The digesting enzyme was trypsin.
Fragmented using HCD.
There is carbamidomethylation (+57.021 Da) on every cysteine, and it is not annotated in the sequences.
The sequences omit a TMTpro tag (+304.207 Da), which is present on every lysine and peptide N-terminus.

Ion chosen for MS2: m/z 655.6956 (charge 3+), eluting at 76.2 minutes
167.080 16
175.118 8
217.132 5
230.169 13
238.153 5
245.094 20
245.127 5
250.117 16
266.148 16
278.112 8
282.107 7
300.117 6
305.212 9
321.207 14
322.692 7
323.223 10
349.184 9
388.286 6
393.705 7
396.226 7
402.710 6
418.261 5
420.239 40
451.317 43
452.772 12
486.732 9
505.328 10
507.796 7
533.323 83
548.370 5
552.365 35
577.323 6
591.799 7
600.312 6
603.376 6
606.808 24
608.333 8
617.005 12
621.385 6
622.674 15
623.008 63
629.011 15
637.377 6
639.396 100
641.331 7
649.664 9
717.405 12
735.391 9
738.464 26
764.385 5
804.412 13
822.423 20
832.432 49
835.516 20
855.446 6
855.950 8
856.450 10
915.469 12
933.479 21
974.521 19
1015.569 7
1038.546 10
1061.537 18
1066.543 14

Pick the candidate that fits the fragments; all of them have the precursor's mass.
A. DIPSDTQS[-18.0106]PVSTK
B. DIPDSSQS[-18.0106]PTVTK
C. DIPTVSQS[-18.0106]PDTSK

Final answer: A, DIPSDTQS[-18.0106]PVSTK.

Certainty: probable, 90%
Ions assigned: 167.08 S[-18.0106]P internal, 266.15 S[-18.0106]PV internal, 282.11 PSD-H2O internal, 300.12 PSD internal, 305.21 whole tag, 418.26 y5++, 420.24 b1+, 451.32 y1+, 452.77 y6++, 505.33 a2+, 507.80 y7-H2O++, 533.32 b2+, 552.37 y2+, 621.39 y3-H2O+, 639.40 y3+, 717.41 b4+, 738.46 y4+, 832.43 b5+, 835.52 y5+, 915.47 b6-H2O+, 933.48 b6+, 1015.57 y7-NH3+, 1061.54 b7+